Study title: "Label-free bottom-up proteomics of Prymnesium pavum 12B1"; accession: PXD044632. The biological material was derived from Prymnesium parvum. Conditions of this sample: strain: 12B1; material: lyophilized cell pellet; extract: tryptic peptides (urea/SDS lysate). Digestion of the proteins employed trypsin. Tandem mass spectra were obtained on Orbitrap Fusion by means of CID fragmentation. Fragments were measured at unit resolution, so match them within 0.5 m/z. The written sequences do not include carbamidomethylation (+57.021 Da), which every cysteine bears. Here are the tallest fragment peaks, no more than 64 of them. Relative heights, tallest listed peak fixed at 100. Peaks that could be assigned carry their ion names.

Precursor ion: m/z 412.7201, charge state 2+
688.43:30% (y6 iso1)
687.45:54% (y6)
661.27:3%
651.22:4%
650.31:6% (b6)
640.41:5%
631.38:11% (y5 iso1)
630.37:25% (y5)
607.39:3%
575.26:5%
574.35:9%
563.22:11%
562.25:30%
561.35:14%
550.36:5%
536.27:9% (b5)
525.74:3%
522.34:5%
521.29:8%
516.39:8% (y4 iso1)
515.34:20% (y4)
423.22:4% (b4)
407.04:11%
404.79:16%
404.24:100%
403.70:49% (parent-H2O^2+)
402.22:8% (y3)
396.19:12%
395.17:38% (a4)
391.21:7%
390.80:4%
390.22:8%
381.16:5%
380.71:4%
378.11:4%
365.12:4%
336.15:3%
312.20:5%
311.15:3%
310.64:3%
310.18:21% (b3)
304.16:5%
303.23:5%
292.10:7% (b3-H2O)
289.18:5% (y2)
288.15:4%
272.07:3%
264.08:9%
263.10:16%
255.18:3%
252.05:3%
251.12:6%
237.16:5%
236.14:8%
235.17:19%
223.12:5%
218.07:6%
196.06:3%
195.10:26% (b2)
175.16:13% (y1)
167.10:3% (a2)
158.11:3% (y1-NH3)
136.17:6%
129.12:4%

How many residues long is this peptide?
Length: 7 residues.

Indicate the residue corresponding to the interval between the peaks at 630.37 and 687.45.
It works out to 57.08, which fits glycine (G) (residue mass 57.02).

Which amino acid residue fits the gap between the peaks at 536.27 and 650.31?
The interval measures 114.04 and matches asparagine (N), residue mass 114.04.

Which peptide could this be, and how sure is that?
HGDLLNR
Certainty: 0.99
Alternatives: none found

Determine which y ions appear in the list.
y1, y2, y3, y4, y5 and y6.

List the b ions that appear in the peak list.
b2, b3, b4, b5 and b6.

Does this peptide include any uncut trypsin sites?
Zero.